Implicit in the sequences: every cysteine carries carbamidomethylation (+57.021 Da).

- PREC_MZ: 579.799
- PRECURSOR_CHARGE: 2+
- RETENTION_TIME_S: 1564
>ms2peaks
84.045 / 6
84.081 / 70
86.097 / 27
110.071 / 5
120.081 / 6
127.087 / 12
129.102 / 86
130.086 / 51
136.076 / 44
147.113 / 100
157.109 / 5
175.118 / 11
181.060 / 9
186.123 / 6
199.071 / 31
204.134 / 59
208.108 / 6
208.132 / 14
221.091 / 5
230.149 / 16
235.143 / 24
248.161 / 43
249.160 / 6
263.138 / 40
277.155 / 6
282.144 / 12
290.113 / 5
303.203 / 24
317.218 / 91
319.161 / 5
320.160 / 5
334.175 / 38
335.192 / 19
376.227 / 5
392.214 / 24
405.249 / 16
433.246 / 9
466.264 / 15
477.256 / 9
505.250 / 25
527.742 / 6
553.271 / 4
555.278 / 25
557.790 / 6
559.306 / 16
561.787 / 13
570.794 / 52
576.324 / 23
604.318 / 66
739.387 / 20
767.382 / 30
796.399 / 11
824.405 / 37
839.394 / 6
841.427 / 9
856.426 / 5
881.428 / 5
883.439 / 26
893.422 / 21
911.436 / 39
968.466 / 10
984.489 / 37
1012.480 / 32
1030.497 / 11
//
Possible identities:
1. RSNFVYGSTK (99%)
Modifications: none
Intensity explained: 65%
Backbone bonds with an ion: 6 of 9
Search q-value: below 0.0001
Source protein: Short-chain dehydrogenase (RAM_01160, A0A9R0NQF9)
Protein's organism: Amycolatopsis mediterranei
Order taken from the database: R1-F4
Assignments: 147.113 is y1, 248.161 is y2, 335.192 is y3, 392.214 is y4, 555.278 is y5, 505.250 is b4, 604.318 is b5, 767.382 is b6, 824.405 is b7, 911.436 is b8, 1012.480 is b9, 129.102 is y1-H2O, 130.086 is y1-NH3, 230.149 is y2-H2O, 319.161 is y6-NH3++, 893.422 is b8-H2O, 477.256 is a4, 576.324 is a5, 739.387 is a6, 883.439 is a8, 984.489 is a9, 570.794 is p-H2O++, 221.091 is int YG, 235.143 is int VY-CO, 263.138 is int VY, 320.160 is int VYG, 84.081 is imm. K-NH3, 120.081 is imm. F, 136.076 is imm. Y

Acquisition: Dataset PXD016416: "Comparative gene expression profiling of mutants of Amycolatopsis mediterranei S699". The sample derives from Amycolatopsis mediterranei S699. Sample details: material: cells. Digestion was done with trypsin. Which instrument? Q Exactive.